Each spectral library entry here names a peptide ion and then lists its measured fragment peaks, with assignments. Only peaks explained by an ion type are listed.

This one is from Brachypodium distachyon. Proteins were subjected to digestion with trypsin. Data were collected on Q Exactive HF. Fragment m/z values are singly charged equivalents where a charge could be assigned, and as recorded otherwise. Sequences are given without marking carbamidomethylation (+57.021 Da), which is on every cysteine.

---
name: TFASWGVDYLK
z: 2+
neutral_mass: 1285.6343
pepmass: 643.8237
moz: [120.081,129.102,130.086,136.076,147.113,159.077,159.092,191.117,219.113,221.128,246.125,249.123,260.197,272.125,274.120,279.097,302.151,320.160,331.141,389.180,407.193,423.261,458.202,520.279,538.286,637.353,694.378,880.453,967.487,1020.511,1038.525]
rel_int: [17,11,5,8,9,2,7,2,2,100,1,38,4,2,8,2,1,8,1,3,2,8,2,1,7,2,17,12,20,2,28]
ion: ["immonium F","y1-H2O","y1-NH3","immonium Y","y1","internal AS","immonium W","internal FA-CO","internal FA","a2","internal SW-CO","b2","y2","internal GVD","internal SW","internal DY","b3-H2O","b3","internal SWG","b4-H2O","b4","y3","internal WGVD","y4-H2O","y4","y5","y6","y7","y8","y9-H2O","y9"]
Chance of being right: 99%

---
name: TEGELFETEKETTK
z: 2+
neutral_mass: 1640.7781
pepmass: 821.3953
moz: [120.081,129.102,130.086,147.113,187.072,203.103,213.086,231.098,248.160,270.109,288.119,300.155,316.114,349.209,389.167,399.151,417.161,460.239,478.250,502.254,512.238,530.247,606.341,659.298,706.344,735.389,836.434,947.471,965.479,1112.547,1225.632,1411.695,1540.747]
rel_int: [8,43,16,29,19,74,9,90,24,9,43,27,11,21,12,29,64,8,15,9,20,14,18,12,27,19,38,9,67,100,78,24,11]
ion: ["immonium F","y1-H2O","y1-NH3","y1","internal EG","a2","b2-H2O","b2","y2","b3-H2O","b3","internal GEL","internal EGE","y3","a4","b4-H2O","b4","y4-H2O","y4","a5","b5-H2O","b5","y5","b6-H2O","y12(2+)","y6","y7","y8-H2O","y8","y9","y10","y12","y13"]
Chance of being right: 99%

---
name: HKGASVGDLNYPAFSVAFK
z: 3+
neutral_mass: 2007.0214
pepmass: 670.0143
moz: [110.072,120.081,129.102,130.086,136.076,141.102,147.113,159.112,169.097,187.108,201.124,228.135,229.118,248.150,266.160,272.124,294.181,316.165,365.219,394.219,403.197,433.228,464.286,481.250,481.739,502.267,515.270,551.318,571.783,573.300,580.315,637.337,698.383,734.353,752.368,769.424,865.443,866.477,962.467,979.492,1029.536,1126.556,1142.566]
rel_int: [12,7,14,4,35,6,8,3,8,2,6,5,2,2,4,2,6,6,10,3,3,4,4,4,2,3,2,7,3,8,5,3,15,3,29,17,5,100,2,28,8,2,13]
ion: ["immonium H","immonium F","y1-H2O","y1-NH3","immonium Y","internal PA-CO","y1","internal SV-CO","internal PA","internal SV","internal DL-CO","internal LN","internal DL","b2-H2O","b2","internal VGD","y2","internal PAF","y3","b4","internal PAFS","b9(2+)","y4","b5","b10-NH3(2+)","internal PAFSV","y9(2+)","y5","b11(2+)","internal PAFSVA","b6","b7","y6","b8-H2O","b8","y7","b9","y8","b10-NH3","b10","y9","y10-NH3","b11"]
Chance of being right: 99%

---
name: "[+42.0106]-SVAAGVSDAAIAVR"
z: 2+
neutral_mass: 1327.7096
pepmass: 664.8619
moz: [115.087,143.081,175.119,201.123,211.108,229.118,300.155,345.224,371.194,428.214,458.304,527.284,600.383,715.404,802.439,901.502,958.527,1029.565]
rel_int: [6,8,38,9,53,57,100,11,45,46,12,12,11,17,87,11,79,26]
ion: ["internal AA-CO","internal AA","y1","a2","b2-H2O","b2","b3","y3","b4","b5","y4","b6","y6","y7","y8","y9","y10","y11"]
Chance of being right: 99%